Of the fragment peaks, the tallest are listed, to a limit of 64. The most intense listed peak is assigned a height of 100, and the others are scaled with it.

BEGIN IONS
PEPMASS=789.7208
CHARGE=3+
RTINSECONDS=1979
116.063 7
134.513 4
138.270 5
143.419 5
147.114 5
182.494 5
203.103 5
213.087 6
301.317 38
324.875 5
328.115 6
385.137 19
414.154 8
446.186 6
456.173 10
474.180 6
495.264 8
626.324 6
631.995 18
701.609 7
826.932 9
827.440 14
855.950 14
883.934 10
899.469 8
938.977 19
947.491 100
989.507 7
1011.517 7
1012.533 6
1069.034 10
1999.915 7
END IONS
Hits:
1. ETDGAPSGPGPRQQPSALCARGSK (very likely)
Monoisotopic mass: 2366.1397 Da | Error: +0.4 ppm | Cleavages seen: 6 of 23 | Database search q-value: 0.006 | From protein: Centriole, cilia and spindle-associated protein (Ccsap, Q8QZT2) | Neutral mass: 2366.141 Da
Peak assignments:
147.11 → y(1)
203.10 → a(2)
213.09 → b(2)-H2O
328.12 → b(3)-H2O
385.14 → b(4)-H2O
446.19 → a(5)
456.17 → b(5)-H2O
474.18 → b(5)
495.26 → y(10)²⁺
826.93 → y(16)²⁺
827.44 → y(16)²⁺ iso1
938.98 → y(19)-NH3²⁺
947.49 → y(19)²⁺
989.51 → y(10)
1011.52 → y(21)²⁺
1069.03 → y(22)²⁺

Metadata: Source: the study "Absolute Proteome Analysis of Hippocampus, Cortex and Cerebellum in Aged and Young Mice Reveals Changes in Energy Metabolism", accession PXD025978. The biological material was derived from Mus musculus. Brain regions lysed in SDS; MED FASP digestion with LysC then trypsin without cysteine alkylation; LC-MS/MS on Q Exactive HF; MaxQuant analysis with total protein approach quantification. Sample details: strain: C57BL/10J; extract: SDS lysate, MED FASP LysC and trypsin digest. The digesting enzyme was trypsin. Spectra were acquired by HCD fragmentation; the instrument was Q Exactive HF.